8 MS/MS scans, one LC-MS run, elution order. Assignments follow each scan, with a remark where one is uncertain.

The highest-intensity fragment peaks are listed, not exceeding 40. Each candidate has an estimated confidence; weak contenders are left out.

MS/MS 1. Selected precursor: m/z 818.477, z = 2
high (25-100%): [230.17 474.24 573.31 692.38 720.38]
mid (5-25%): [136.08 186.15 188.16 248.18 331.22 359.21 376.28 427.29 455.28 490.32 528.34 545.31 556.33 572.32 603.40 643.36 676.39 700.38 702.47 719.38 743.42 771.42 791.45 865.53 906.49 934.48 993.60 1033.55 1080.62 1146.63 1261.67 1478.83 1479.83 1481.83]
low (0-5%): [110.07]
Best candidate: unknown

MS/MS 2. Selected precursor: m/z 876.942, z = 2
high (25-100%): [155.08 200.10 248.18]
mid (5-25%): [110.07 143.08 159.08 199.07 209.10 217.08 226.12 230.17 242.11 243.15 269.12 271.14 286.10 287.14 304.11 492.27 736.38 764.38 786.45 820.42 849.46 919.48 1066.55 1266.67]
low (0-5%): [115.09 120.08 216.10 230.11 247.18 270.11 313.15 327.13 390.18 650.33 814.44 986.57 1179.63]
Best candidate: unknown

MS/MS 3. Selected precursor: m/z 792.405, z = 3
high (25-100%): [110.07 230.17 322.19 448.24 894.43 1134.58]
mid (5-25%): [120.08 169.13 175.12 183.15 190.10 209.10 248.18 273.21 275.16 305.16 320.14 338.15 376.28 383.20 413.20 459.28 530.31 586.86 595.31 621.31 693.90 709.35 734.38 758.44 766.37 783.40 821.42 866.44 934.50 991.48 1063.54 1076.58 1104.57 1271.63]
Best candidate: no confident match

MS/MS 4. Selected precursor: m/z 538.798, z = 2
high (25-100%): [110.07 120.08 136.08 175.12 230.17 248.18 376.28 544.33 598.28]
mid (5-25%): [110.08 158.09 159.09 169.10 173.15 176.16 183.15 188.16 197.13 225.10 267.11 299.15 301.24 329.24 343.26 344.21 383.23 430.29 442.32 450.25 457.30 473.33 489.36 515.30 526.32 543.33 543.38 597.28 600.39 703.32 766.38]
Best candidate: no confident match

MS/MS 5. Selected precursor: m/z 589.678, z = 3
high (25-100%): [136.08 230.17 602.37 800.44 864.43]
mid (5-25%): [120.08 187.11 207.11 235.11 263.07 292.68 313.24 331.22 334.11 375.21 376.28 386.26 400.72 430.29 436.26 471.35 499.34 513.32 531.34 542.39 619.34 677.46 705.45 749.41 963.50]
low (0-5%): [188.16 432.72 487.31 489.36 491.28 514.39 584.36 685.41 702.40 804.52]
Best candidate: unknown

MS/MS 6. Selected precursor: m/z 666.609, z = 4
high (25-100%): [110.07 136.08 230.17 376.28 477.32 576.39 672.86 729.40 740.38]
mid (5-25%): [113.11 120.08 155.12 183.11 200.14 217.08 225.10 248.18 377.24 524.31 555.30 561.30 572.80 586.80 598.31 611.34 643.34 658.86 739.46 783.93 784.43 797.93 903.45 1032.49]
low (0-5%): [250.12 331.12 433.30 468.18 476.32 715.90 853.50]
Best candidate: unassigned

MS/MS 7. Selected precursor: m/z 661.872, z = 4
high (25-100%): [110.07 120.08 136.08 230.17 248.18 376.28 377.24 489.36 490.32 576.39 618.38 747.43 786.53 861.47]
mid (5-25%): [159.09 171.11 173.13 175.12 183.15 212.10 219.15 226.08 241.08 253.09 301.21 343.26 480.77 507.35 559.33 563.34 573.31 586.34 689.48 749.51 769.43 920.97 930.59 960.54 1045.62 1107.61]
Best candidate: none found

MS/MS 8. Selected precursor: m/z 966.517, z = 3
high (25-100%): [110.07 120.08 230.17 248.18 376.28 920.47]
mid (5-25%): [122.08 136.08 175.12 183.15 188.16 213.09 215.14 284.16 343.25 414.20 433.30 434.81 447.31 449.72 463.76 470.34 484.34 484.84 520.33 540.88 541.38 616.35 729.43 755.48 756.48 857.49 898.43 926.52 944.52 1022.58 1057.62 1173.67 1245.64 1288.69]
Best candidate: [+229.1629]-SELGLQSITFSIFPDIPEC[+71.0371]SGK[+229.1629] (90%)
Assignments:
m/z 230.17: intact tag
m/z 376.28: y(1)+
m/z 120.08: immonium F
m/z 920.47: y(6)+
m/z 857.49: b(6)+
m/z 944.52: b(7)+
m/z 433.30: y(2)+
m/z 729.43: b(5)+
m/z 926.52: b(7)-H2O+
m/z 616.35: b(4)+
m/z 1288.69: b(10)-NH3+
m/z 520.33: y(3)+
m/z 1057.62: b(8)+
m/z 1245.64: y(9)+

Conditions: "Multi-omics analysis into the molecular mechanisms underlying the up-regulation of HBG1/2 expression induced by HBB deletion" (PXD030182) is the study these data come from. This sample is of Homo sapiens origin. The study asks how homozygous knockout of HBB in the human erythroid progenitor cell line HUDEP2 leads to up-regulation of HBG1/2 (fetal globin). Wild-type and HBB-knockout cells (three biological replicates each) were compared by ATAC-seq, RNA-seq, TMT-labelled proteomics and TiO2-enriched phosphoproteomics. Experimental condition: strain: HUDEP2; material: cells; mixed conditions: wild type and HBB knockout. The proteins were cleaved with trypsin. Spectra were recorded on LTQ Orbitrap using HCD fragmentation.